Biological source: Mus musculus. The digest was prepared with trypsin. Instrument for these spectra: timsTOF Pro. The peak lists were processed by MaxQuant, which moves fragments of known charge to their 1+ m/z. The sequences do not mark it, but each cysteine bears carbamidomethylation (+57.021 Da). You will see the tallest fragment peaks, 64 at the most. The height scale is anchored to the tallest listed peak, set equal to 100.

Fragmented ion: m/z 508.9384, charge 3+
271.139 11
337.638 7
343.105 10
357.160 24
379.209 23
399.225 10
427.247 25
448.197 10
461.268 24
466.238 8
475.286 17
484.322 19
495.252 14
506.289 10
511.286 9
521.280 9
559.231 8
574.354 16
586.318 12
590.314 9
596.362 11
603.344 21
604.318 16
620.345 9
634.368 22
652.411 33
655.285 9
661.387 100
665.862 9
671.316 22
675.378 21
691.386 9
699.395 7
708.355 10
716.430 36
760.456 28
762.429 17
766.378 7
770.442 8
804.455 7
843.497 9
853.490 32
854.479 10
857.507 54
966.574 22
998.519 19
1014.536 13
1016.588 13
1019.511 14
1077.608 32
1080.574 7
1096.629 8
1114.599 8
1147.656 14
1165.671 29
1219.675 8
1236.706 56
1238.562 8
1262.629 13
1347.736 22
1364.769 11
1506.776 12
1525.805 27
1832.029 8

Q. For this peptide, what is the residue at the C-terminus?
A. It is lysine (K).

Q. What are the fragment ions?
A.
y11	1236.706
y6	716.430
y9-NH3	1077.608
y7	853.490
y10	1165.671
y7++	427.247
int(QLH)	379.209
y12-NH3	1347.736
y8	966.574
y5	603.344
y4	475.286
y10-H2O	1147.656
y5-NH3	586.318
int(QAA)	271.139
y12	1364.769
b3-NH3	343.105
b6-NH3	655.285
b5	559.231
y11-NH3	1219.675

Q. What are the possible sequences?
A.
#1 CQAAQLHLQLQSK 99%

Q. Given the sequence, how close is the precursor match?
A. Referenced to the computed m/z of 508.9366, the error is +3.6 ppm.

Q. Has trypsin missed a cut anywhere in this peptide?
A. None present.

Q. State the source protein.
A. Alpha-soluble NSF attachment protein (Napa, Q9DB05), residues 66 to 78.

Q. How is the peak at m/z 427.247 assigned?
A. The m/z 427.247 peak is y7++, meaning the last 7 residues (HLQLQSK), charge 2+.